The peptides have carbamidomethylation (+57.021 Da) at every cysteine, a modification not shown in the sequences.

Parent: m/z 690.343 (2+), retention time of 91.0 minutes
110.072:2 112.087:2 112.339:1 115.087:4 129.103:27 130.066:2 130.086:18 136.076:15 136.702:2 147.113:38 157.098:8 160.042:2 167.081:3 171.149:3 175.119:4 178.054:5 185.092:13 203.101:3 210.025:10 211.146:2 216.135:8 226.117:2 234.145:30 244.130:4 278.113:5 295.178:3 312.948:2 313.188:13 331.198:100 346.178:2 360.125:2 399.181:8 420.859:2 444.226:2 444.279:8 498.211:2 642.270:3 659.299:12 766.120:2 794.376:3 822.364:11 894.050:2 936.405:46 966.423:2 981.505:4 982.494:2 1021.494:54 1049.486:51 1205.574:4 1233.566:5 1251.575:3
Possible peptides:
1. (pyro)-QMRPYYNLPSK (99%)
Modified residues: cyclisation to pyroglutamate on the N-terminus
Molecular formula: C63H94N16O17S
Calculated monoisotopic mass: 1378.6704 Da
Bond coverage: 7 of 10
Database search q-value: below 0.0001
Source protein: Uncharacterized protein (LtaPh_3535400, A0A640KU25)
Peak labels:
110.072 2 ?
112.087 2 imm R-NH3
112.339 1 ?
115.087 4 ?
129.103 27 y1-H2O
130.066 2 ?
130.086 18 y1-NH3
136.076 15 imm Y
136.702 2 ?
147.113 38 y1
157.098 8 internal PS-CO
160.042 2 ?
167.081 3 internal PS-H2O
171.149 3 ?
175.119 4 ?
178.054 5 ?
185.092 13 internal PS
203.101 3 ?
210.025 10 ?
211.146 2 internal LP
216.135 8 y2-H2O
226.117 2 ?
234.145 30 y2
244.130 4 ?
278.113 5 internal YN
295.178 3 ?
312.948 2 ?
313.188 13 y3-H2O
331.198 100 y3
346.178 2 ?
360.125 2 ?
399.181 8 b3
420.859 2 ?
444.226 2 ?
444.279 8 y4
498.211 2 ?
642.270 3 b5-NH3
659.299 12 b5
766.120 2 ?
794.376 3 ?
822.364 11 b6
894.050 2 ?
936.405 46 b7
966.423 2 ?
981.505 4 y8
982.494 2 ?
1021.494 54 a8
1049.486 51 b8
1205.574 4 a10
1233.566 5 b10
1251.575 3 ?

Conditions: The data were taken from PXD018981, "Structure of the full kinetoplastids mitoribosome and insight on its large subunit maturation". The study's record names Leishmania tarentolae and Trypanosoma cruzi cruzi. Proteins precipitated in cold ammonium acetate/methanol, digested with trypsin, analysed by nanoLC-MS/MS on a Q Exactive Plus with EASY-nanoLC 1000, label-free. Cleaved with trypsin.